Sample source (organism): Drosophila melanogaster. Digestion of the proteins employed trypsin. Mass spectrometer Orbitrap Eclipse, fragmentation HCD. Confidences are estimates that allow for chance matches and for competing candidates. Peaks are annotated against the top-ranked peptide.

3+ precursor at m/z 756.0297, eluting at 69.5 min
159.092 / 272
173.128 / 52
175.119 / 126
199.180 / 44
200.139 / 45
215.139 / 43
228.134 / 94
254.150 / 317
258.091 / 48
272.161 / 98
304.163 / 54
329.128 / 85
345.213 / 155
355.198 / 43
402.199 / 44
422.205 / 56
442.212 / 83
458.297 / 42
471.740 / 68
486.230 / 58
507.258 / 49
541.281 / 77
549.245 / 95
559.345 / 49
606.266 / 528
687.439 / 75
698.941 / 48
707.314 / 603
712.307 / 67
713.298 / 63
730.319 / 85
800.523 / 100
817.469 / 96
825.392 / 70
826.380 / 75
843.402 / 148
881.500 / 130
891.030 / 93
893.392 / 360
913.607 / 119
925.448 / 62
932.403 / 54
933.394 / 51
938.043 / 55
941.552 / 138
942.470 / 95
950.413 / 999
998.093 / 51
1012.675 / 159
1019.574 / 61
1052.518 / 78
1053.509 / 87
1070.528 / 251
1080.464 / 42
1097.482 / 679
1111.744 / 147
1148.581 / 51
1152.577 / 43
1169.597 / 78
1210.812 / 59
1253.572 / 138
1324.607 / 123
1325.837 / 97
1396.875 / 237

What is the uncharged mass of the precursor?
First m/z − 1.00728, then × 3: 2265.067 Da.

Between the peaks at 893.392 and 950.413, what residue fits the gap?
The spacing comes out at 57.021. That corresponds to glycine (G), residue mass 57.021.

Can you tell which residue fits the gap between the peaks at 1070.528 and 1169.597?
Gap 99.069: valine (V), residue mass 99.068.

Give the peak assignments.
175.119 -> y1 | 304.163 -> y2 | 549.245 -> y4 | 606.266 -> y5 | 707.314 -> y6 | 893.392 -> y7 | 950.413 -> y8 | 1097.482 -> y9 | 1253.572 -> y11 | 1324.607 -> y12 | 402.199 -> b4 | 730.319 -> b7 | 843.402 -> b8 | 942.470 -> b9 | 1070.528 -> b11 | 1169.597 -> b12 | 932.403 -> y8-H2O | 933.394 -> y8-NH3 | 1080.464 -> y9-NH3 | 712.307 -> b7-H2O | 713.298 -> b7-NH3 | 825.392 -> b8-H2O | 826.380 -> b8-NH3 | 925.448 -> b9-NH3 | 1052.518 -> b11-H2O | 1053.509 -> b11-NH3 | 1152.577 -> b12-NH3 | 173.128 -> a2 | 228.134 -> internal-VAG | 258.091 -> internal-PC[Carbamidomethyl] | 329.128 -> internal-PC[Carbamidomethyl]A | 442.212 -> internal-PC[Carbamidomethyl]AL | 541.281 -> internal-PC[Carbamidomethyl]ALV | 159.092 -> imm. W

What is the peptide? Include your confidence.
LSNSPC[Carbamidomethyl]ALVAGVFGWTGNMER
Estimated confidence: very high, 99%
Apparently also in the isolation window: GTILTGNNVADVVVILKTLPTK, charge 3, m/z 756.12; its peaks: 272.161 -> b3 | 345.213 -> y3 | 458.297 -> y4 | 559.345 -> y5 | 687.439 -> y6 | 800.523 -> y7 | 913.607 -> y8 | 1012.675 -> y9 | 1111.744 -> y10 | 1210.812 -> y11 | 1325.837 -> y12 | 1396.875 -> y13